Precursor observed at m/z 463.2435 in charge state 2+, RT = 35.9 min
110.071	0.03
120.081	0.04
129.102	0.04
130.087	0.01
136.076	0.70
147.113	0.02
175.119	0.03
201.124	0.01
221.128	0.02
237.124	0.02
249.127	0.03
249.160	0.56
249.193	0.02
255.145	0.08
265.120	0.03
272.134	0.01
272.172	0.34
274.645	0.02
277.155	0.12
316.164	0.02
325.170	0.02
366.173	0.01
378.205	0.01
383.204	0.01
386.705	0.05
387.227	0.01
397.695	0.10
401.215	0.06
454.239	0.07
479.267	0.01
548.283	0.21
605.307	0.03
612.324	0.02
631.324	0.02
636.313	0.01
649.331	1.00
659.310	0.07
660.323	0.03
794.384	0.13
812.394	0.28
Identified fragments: 175.12 y1 | 272.17 y2 | 401.22 y3 | 548.28 y4 | 274.65 y4^2 | 649.33 y5 | 325.17 y5^2 | 812.39 y6 | 277.16 b2 | 378.21 b3 | 255.15 y2-NH3 | 383.20 y3-H2O | 631.32 y5-H2O | 316.16 y5-H2O^2 | 794.38 y6-H2O | 397.70 y6-H2O^2 | 249.16 a2 | 454.24 parent-H2O^2 | 237.12 internal YT-CO | 265.12 internal YT | 120.08 F immonium | 136.08 Y immonium
Sequence: LYTFEPR
Chance of being right: 0.99
Competing matches: none close
PTMs: none
Formula: C44H64N10O12
Precursor mass error: +2.1 ppm
Share of listed intensity explained: 90%
Bond coverage: 6 of 6
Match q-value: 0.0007
From protein: Osteoclast-stimulating factor 1 (Ostf1, Q62422)
Residues: 20-26
Observed mass: 924.472 Da
Termini: one end was not made by the enzyme
Order not shown by the fragments: none

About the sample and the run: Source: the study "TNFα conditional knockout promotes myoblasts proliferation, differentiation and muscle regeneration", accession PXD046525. Material from Mus musculus was analysed. Conditions of this sample: material: primary myoblasts; genotype: floxed control (Tnf flox); time: 2 days differentiation; extract: cytoplasmic protein fraction. The digesting enzyme was trypsin. Instrument: Orbitrap Exploris 480 (fragmentation by HCD).